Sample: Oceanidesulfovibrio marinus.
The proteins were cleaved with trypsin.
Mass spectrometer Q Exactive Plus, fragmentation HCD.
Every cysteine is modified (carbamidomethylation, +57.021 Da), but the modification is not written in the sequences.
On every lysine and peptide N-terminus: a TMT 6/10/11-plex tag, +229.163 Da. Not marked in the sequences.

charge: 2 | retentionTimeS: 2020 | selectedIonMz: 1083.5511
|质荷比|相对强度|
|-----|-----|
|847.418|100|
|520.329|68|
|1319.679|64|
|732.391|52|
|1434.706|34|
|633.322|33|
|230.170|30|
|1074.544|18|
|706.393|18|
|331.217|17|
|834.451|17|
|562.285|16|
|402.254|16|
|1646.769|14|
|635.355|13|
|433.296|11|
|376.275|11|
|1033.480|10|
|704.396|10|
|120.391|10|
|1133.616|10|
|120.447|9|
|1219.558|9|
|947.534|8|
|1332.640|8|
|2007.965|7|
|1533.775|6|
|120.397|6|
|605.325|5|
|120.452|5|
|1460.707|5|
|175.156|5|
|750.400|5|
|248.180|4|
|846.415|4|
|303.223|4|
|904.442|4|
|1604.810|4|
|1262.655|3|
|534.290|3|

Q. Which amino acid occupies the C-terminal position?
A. Lysine (K)

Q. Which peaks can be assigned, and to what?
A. {"y1": 376.28, "y2": 433.30, "y3": 520.33, "y4": 635.36, "y5": 706.39, "y6": 834.45, "y7": 947.53, "y8": 1133.62, "y9": 1262.66, "y10": 1319.68, "y11": 1434.71, "y12": 1533.78, "y13": 1604.81, "b1": 331.22, "b2": 402.25, "b3": 562.29, "b4": 633.32, "b5": 732.39, "b6": 847.42, "b7": 904.44, "b8": 1033.48, "b9": 1219.56, "b10": 1332.64, "b11": 1460.71, "b13": 1646.77, "a1": 303.22, "a3": 534.29, "a4": 605.33, "a5": 704.40, "precursor-H2O²⁺": 1074.54, "intact tag": 230.17}

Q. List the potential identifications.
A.
1. TACAVN(+0.98)GEWIQADSGK (prob. 99%)

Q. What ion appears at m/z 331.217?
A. The ion observed at m/z 331.217 is b1. It represents the first residue (T), charge 1+.

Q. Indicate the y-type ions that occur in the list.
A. y1, y2, y3, y4, y5, y6, y7, y8, y9, y10, y11, y12 and y13.

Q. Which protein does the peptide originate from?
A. NAD-dependent succinate-semialdehyde dehydrogenase (E8L03_07105, A0ABX6NEH9), residues 11 to 26; the same sequence is also encoded elsewhere (other genes: 1).

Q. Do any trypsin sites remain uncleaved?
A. Count: 0.